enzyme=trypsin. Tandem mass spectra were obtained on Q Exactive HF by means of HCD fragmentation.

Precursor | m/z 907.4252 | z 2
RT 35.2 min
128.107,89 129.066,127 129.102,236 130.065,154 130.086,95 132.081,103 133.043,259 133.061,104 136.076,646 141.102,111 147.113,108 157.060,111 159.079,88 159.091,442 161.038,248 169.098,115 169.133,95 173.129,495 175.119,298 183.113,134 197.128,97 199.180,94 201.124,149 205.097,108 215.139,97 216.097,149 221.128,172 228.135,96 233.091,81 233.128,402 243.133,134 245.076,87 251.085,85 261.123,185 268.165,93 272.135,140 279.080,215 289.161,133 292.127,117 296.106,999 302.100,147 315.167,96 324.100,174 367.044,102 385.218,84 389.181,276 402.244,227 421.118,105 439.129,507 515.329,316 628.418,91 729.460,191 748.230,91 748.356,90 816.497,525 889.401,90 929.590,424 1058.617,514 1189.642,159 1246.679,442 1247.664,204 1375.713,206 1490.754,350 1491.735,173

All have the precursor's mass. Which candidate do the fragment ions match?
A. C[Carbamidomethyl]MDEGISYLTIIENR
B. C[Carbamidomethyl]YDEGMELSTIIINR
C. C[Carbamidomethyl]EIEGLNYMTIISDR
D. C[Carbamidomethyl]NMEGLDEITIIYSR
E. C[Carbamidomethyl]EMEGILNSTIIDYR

B.

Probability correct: 0.99
Fragment annotation: y1 175.119, y2 289.161, y3 402.244, y4 515.329, y5 628.418, y6 729.460, y7 816.497, y8 929.590, y9 1058.617, y10 1189.642, y11 1246.679, y12 1375.713, y13 1490.754, b2 324.100, b3 439.129, y2-NH3 272.135, y3-NH3 385.218, b3-H2O 421.118, a1 133.043, a2 296.106, LS-CO internal 173.129, LS-H2O internal 183.113, TI-H2O internal 197.128, LS internal 201.124, TI internal 215.139, IN internal 228.135, EL internal 243.133, DE internal 245.076, DEG internal 302.100, immonium Y 136.076